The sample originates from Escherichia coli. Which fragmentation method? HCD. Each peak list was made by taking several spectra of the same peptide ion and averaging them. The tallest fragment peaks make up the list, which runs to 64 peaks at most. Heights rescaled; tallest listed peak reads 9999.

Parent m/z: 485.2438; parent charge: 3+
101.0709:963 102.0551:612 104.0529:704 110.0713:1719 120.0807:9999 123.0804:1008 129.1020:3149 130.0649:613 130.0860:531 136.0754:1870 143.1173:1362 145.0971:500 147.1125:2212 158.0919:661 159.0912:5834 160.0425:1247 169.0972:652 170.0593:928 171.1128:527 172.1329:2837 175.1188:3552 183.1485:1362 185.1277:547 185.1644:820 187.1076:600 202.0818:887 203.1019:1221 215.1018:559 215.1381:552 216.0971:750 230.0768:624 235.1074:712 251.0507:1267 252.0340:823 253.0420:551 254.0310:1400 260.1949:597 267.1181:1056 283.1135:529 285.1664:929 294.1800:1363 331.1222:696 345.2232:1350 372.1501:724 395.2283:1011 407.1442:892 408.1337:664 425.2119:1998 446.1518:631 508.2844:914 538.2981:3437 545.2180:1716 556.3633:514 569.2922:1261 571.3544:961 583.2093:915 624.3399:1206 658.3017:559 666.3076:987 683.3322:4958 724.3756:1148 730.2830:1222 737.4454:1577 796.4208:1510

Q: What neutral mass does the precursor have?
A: 1452.710 Da = 3 × (m/z − 1.00728).

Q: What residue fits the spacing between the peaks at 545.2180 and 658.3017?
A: They sit 113.0837 apart, and that matches leucine or isoleucine (L/I) (residue mass 113.0841).

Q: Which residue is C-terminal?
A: K = lysine.

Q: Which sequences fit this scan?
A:
* VDTDNILNSSTFK (0.99)

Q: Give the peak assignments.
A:
- 120.08: immonium F
- 683.33: y6
- 129.10: y1-18
- 147.11: y1
- 545.22: b5
- 796.42: y7
- 294.18: y2
- 569.29: y5
- 395.23: y3
- 666.31: y6-17
- 331.12: int TDN
- 446.15: int DTDN
- 187.11: a2
- 658.30: b6
- 215.10: b2
- 130.09: y1-17